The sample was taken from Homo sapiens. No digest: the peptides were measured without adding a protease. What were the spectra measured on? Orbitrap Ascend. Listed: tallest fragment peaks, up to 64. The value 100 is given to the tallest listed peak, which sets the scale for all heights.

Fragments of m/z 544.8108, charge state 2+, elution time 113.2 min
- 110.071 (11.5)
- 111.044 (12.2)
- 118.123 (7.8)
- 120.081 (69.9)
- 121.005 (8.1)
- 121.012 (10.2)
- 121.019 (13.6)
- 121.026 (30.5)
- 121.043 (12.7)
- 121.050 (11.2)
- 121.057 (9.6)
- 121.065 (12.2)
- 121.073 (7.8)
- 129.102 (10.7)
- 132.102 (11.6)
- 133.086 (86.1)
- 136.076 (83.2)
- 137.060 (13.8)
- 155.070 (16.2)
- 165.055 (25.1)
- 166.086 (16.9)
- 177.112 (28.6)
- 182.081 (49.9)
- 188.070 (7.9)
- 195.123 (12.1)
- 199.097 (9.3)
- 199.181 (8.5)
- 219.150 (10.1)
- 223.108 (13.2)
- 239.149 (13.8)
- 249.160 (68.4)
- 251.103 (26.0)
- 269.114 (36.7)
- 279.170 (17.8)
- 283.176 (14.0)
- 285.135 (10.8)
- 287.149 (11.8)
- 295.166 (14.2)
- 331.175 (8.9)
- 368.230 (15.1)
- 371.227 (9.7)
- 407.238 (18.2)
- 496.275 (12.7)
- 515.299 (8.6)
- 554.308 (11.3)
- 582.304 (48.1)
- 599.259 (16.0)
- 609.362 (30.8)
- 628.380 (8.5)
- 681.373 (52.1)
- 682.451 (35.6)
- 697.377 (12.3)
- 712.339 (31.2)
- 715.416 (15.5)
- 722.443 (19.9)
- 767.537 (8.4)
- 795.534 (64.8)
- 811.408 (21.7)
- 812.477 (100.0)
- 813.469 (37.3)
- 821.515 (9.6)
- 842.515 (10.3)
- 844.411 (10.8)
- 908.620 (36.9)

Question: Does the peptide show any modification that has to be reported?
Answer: The answer is no.

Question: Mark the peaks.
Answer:
812.477	y7
136.076	immonium Y
120.081	immonium F
249.160	a2
681.373	internal PSIFHV
582.304	internal PSIFH
715.416	y6
368.230	y3
132.102	y1
110.071	immonium H
515.299	y4
628.380	y5

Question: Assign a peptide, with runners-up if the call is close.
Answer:
* IYPSIFHVL (0.99)

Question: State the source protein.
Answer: Neutral amino acid transporter 9 (SLC38A9, Q8NBW4), residues 474 to 482.

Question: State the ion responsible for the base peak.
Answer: Peak m/z 812.477 -> y7: the last 7 residues (PSIFHVL), charge 1+.